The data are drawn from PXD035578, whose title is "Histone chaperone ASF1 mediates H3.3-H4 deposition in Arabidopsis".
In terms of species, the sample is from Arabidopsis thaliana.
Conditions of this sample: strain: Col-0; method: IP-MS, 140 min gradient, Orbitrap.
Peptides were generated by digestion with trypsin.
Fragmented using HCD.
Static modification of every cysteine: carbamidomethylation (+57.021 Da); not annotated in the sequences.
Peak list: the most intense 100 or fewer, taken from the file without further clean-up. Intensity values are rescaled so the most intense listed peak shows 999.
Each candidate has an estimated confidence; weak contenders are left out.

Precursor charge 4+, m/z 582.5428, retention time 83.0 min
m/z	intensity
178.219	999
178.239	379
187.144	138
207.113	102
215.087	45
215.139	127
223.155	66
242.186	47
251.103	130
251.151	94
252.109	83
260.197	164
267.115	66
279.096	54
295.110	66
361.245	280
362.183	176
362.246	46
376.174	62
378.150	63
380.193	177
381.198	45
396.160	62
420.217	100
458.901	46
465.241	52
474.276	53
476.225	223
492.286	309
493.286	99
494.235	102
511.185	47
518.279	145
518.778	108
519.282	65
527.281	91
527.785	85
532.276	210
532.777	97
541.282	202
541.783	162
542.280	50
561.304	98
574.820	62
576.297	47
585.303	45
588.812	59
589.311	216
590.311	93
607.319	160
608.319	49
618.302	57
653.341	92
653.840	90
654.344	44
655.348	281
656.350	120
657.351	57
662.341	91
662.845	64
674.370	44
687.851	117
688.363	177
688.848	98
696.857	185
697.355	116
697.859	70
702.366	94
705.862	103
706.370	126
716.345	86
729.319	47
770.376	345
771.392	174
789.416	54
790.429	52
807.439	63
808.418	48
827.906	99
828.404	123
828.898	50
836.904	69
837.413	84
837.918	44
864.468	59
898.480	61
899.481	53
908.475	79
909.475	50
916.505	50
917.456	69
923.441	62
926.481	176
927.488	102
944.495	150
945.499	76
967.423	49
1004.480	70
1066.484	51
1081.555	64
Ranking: {"ELHNLVTHHIESFDYMTLK": "99%"}
Mods: none | Precursor mass error: +0.2 ppm | Matched intensity: 62% | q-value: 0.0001 | Neutral mass: 2326.142 Da
Labelled peaks: y2 at 260.20, y3 at 361.25, y4 at 492.29, y5 at 655.35, y6 at 770.38, y7 at 917.46, y8 at 1004.48, b3 at 380.19, b4 at 494.24, b5 at 607.32, b7 at 807.44, b8 at 944.50, b9 at 1081.56, b9²⁺ at 541.28, b11²⁺ at 662.34, b12²⁺ at 705.86, b14²⁺ at 836.90, y2-H2O at 242.19, y4-H2O at 474.28, b3-H2O at 362.18, b4-H2O at 476.23, b5-H2O at 589.31, b7-H2O at 789.42, b8-H2O at 926.48, b9-H2O²⁺ at 532.28, b10-H2O²⁺ at 588.81, b11-H2O²⁺ at 653.34, b12-H2O²⁺ at 696.86, b14-H2O²⁺ at 827.91, b14-NH3²⁺ at 828.40, a2 at 215.14, a8 at 916.51, int. LH-CO at 223.16, int. DY-CO at 251.10, int. LH at 251.15, int. HN at 252.11, int. YM-CO at 267.12, int. DY at 279.10, int. YM at 295.11, int. THH at 376.17, int. YMT-H2O at 378.15, int. YMT at 396.16, int. DYMT at 511.19, y3 13C at 362.25, b3 13C at 381.20, y4 13C at 493.29, b9-H2O²⁺ 13C at 532.78, b9²⁺ 13C at 541.78, b9²⁺ 13C2 at 542.28, b5-H2O 13C at 590.31, b5 13C at 608.32, b11-H2O²⁺ 13C at 653.84, b11-H2O²⁺ 13C2 at 654.34, y5 13C at 656.35, y5 13C2 at 657.35, b11²⁺ 13C at 662.85, b12-H2O²⁺ 13C at 697.36, b12-H2O²⁺ 13C2 at 697.86, b14-NH3²⁺ 13C at 828.90, b14²⁺ 13C at 837.41, b14²⁺ 13C2 at 837.92, b8-H2O 13C at 927.49, b8 13C at 945.50